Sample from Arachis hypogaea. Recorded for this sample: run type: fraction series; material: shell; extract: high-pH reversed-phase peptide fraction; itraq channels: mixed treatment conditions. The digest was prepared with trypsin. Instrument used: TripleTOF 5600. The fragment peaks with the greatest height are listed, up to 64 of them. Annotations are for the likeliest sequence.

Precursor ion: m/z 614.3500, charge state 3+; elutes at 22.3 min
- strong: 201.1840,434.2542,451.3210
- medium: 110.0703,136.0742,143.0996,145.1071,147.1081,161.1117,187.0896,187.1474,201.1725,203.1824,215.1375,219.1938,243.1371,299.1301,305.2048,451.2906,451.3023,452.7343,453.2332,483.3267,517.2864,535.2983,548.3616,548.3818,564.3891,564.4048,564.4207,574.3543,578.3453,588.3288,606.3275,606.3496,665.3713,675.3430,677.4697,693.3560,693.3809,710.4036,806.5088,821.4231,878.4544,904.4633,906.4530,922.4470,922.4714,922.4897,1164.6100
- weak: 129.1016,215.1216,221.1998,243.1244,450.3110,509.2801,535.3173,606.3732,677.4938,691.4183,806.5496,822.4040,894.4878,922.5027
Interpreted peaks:
* 187.15 = int. TI-CO
* 215.14 = int. TI
* 243.14 = int. IE
* 434.25 = b1
* 451.30 = y5-H2O++
* 451.32 = y1
* 517.29 = b2-H2O
* 535.30 = b2
* 564.40 = y2
* 578.35 = a3
* 588.33 = b3-H2O
* 606.35 = b3
* 665.37 = a4
* 675.34 = b4-H2O
* 677.49 = y3
* 693.38 = b4
* 806.51 = y4
* 821.42 = b5
* 894.49 = a6
* 904.46 = b6-H2O
* 922.47 = b6
* 1164.61 = b8
Proposed peptide: [+304.2054]-ETASQTIELIK[+304.2054]
Reliability: confident
Elemental formula: C67[13C]14H141N19[15N]2O26
Bond coverage: 10 of 10
Observed mass: 1840.028 Da